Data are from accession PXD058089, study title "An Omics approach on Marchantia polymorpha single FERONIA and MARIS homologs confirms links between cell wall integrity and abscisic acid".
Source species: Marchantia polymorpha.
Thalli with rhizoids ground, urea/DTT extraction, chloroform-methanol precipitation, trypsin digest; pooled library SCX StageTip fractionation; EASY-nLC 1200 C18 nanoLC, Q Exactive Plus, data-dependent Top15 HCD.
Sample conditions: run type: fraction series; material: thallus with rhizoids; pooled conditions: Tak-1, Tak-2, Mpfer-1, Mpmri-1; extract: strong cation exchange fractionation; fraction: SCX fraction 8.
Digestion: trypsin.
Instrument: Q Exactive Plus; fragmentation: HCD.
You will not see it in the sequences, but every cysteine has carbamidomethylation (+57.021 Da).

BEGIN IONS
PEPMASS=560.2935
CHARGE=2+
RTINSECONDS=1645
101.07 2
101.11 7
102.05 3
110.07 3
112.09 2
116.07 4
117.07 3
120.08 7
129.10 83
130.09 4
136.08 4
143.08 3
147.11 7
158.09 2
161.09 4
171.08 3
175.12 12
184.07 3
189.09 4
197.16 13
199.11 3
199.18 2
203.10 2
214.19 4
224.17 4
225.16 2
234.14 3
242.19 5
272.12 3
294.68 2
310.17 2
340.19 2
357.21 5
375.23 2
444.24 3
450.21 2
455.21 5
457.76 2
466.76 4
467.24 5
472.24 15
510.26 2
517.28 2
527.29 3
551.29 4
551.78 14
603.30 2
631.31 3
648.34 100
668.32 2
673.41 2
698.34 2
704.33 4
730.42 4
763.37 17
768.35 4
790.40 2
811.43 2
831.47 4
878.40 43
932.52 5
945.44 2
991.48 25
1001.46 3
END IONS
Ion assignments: [(175.12, "y1"), (551.29, "y4"), (648.34, "y5"), (763.37, "y6"), (878.40, "y7"), (991.48, "y8"), (242.19, "b2"), (357.21, "b3"), (472.24, "b4"), (158.09, "y1-NH3"), (631.31, "y5-NH3"), (224.17, "b2-H2O"), (225.16, "b2-NH3"), (340.19, "b3-NH3"), (455.21, "b4-NH3"), (101.11, "a1"), (214.19, "a2"), (444.24, "a4"), (551.78, "p-NH3^2+"), (112.09, "Imm-R-NH3"), (136.08, "Imm-Y")]
Call: KIDDPNYVR [confident]
PTMs: none
Monoisotopic mass: 1118.5720 Da
Mass error: +0.4 ppm
Share of listed intensity explained: 55%
Bonds covered: 6 of 8
From protein: 2-isopropylmalate synthase (AXG93_1200s1730, A0A176WL07)
Protein positions: 92-100